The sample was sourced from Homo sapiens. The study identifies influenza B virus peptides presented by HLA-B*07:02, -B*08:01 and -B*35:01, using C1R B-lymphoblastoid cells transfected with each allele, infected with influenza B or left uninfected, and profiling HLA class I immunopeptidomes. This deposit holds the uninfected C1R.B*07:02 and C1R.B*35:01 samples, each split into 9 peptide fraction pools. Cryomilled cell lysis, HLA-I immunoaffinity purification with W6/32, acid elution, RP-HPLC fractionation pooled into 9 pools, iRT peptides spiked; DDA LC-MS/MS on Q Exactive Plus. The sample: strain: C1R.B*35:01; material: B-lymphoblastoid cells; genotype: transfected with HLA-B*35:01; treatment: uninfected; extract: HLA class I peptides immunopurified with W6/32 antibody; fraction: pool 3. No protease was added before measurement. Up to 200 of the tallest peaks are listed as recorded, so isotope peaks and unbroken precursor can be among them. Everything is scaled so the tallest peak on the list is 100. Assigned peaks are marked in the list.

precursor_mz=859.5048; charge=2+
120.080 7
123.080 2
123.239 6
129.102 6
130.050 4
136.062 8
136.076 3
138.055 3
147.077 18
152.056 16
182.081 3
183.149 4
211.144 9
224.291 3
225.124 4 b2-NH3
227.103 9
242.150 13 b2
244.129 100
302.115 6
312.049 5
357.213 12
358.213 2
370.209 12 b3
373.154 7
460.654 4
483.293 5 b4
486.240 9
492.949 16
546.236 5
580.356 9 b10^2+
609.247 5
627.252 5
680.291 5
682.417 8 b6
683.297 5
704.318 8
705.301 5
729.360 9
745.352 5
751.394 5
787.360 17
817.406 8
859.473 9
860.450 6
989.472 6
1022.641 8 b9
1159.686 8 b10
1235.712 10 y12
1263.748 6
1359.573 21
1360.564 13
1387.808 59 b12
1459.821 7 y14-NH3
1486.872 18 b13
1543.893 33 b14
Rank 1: LQQLKALLNHLDVGVG, 99%
Error: +3.7 ppm; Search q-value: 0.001; Residues the ladder does not order: L1-Q2, K5-A6, L7-N9, L11-D12, V15-G16